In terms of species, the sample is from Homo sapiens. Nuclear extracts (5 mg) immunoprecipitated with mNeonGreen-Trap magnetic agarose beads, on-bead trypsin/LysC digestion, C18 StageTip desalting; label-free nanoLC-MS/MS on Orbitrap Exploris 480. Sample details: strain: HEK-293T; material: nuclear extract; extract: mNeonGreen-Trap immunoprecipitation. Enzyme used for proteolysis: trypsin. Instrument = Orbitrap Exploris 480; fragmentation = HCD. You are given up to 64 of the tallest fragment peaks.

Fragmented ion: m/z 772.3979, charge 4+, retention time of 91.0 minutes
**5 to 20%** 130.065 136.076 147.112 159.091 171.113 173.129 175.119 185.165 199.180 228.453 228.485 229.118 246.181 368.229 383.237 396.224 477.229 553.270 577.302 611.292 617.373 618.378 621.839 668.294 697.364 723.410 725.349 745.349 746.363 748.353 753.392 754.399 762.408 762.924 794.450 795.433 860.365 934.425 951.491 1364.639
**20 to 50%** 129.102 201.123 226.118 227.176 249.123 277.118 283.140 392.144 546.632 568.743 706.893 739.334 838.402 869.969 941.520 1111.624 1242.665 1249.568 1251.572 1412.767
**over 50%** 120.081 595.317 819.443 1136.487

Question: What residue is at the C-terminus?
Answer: K (lysine).

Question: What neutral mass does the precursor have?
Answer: First m/z − 1.00728, then × 4: 3085.562 Da.

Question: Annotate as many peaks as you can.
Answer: Imm-F = 120.08 | y1-H2O = 129.10 | y1 = 147.11 | Imm-W = 159.09 | GI internal = 171.11 | VT-CO internal = 173.13 | VT internal = 201.12 | PQ internal = 226.12 | DI internal = 229.12 | y2 = 246.18 | a2 = 249.12 | b2 = 277.12 | PQG internal = 283.14 | y3 = 383.24 | b3 = 392.14 | PQGI internal = 396.22 | y15+++ = 546.63 | b9++ = 568.74 | y5-H2O = 577.30 | y5 = 595.32 | y11++ = 621.84 | y13++ = 706.89 | y6 = 723.41 | b12++ = 725.35 | b6 = 748.35 | y14-NH3++ = 762.41 | y7 = 794.45 | y15++ = 819.44 | y16++ = 869.97 | b7 = 934.43 | y8 = 941.52 | y10 = 1111.62 | b9 = 1136.49 | y11 = 1242.67 | b10 = 1249.57 | y13 = 1412.77

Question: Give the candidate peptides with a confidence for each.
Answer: FEDIKDWSDLVTPQGIMGIFAKPDHVK (0.99)